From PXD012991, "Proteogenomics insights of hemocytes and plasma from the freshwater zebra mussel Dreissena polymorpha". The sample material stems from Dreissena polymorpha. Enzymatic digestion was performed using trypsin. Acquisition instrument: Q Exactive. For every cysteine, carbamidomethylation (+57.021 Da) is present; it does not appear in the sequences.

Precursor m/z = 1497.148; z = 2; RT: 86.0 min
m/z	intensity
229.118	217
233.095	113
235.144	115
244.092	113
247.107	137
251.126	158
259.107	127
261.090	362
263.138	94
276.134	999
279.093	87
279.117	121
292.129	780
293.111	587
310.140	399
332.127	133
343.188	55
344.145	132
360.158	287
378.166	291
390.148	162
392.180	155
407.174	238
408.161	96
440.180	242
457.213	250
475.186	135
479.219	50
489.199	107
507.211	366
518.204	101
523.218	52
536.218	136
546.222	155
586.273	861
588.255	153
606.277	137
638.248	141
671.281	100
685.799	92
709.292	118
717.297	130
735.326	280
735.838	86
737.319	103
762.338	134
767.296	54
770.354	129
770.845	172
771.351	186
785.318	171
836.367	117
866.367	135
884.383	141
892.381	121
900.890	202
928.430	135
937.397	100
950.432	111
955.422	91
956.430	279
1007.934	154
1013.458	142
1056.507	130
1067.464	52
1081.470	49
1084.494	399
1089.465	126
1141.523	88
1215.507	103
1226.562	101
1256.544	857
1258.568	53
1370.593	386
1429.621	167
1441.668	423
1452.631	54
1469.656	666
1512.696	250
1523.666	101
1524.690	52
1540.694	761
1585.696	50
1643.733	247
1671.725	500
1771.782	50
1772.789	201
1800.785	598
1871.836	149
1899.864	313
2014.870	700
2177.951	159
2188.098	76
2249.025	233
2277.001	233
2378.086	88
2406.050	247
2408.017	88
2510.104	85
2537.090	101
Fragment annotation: y2 +QY (310.14), y3 +F (457.21), y4 +M (588.26), y5 +E (717.30), y20 (2408.02), b2 +NE (244.09), b4 +WR (586.27), b6 +PS (770.35), b7 +W (956.43), b8 +Q (1084.49), b9 +G (1141.52), b10 +D (1256.54), b11 +N (1370.59), b12 +V (1469.66), b12++ (735.33), b13 +A (1540.69), b13++ (770.85), b14 +M (1671.73), b14++ (836.37), b15 +E (1800.79), b15++ (900.89), b16 +V (1899.86), b16++ (950.43), b17 +D (2014.87), b17++ (1007.93), b18 +Y (2177.95), b18++ (1089.47), b19 +V (2277.00), b20 +E (2406.05), b21 +M (2537.09), y2-H2O (292.13), y2-NH3 (293.11), y3-NH3 (440.18), b8-NH3 (1067.46), b12-NH3 (1452.63), b13-NH3 (1523.67), b13-NH3++ (762.34), b15-NH3++ (892.38), a8 (1056.51), a12 (1441.67), a13 (1512.70), a14 (1643.73), a15 (1772.79), int EV (229.12), int ME-CO (233.10), int YV-CO (235.14), int ME (261.09), int YV (263.14), int FQ (276.13), int MF (279.12), int AME (332.13), int WR (343.19), int EVD (344.15), int MEV (360.16), int VDY (378.17), int EMF-H2O (390.15), int YVE (392.18), int MFQ (407.17), int EMF (408.16), int MEVD (475.19), int EVDY (507.21), int YVEM (523.22), int EMFQ (536.22), int PSWQGD (671.28), b13++ iso1 (771.35)
Match: NEWRPSWQGDNVAMEVDYVEMFQY
ID confidence: 0.99
Other contenders: none in contention
Explained intensity: 82%
Cleavages seen: 19 of 23
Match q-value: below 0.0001
From protein: GH16 domain-containing protein (DPMN_188878, A0A9D4DRI8)
Protein positions: 450-473
Protein's organism: Dreissena polymorpha
Observed mass: 2992.281 Da
Order not fixed by the main ion series: N1-E2, W3-R4, P5-S6, Q23-Y24